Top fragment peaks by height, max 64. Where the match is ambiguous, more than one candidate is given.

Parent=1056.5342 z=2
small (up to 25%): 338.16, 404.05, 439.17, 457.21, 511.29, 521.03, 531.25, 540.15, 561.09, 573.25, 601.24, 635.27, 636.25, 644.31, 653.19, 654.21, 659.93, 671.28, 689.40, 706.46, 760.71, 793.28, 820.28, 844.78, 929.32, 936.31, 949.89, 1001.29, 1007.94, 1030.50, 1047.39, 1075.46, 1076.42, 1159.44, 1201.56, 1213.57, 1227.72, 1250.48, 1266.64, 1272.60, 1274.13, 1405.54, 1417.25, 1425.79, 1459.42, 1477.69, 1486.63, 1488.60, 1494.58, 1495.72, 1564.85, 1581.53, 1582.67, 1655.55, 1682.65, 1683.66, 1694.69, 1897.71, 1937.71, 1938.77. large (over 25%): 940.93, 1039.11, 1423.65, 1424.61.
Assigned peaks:
y5	635.27
y6	706.46
y7	793.28
y10	1227.72
y12	1423.65
y13	1494.58
y14	1581.53
y17++	949.89
b7	689.40
b10	1075.46
y12-H2O	1405.54
b6-NH3	601.24
b7-H2O	671.28
b16-NH3	1694.69
y17-H2O++ or y17-NH3++	940.93
precursor-H2O++	1047.39
y14 13C	1582.67
Call: TISQTSAPVW[Trp->Kynurenin]DESASFLIR
Posterior probability: 0.90
Molecular formula: C93H146N24O32 | Mass error: +0.2 ppm | Share of listed intensity explained: 41% | Bond coverage: 9 of 18 | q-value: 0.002 | Protein match: Extended synaptotagmin-1 (ESYT1, Q9BSJ8) | Protein positions: 836-854 | Measured neutral mass: 2111.054 Da

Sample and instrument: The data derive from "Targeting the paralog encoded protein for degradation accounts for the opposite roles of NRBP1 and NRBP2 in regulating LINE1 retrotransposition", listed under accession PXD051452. Species sampled: Homo sapiens. Sample conditions: strain: MCF-7; material: cells; extract: immunoprecipitate, in-gel trypsin digest. The proteins were cleaved with trypsin. Fragment m/z values are accurate only to about 0.5.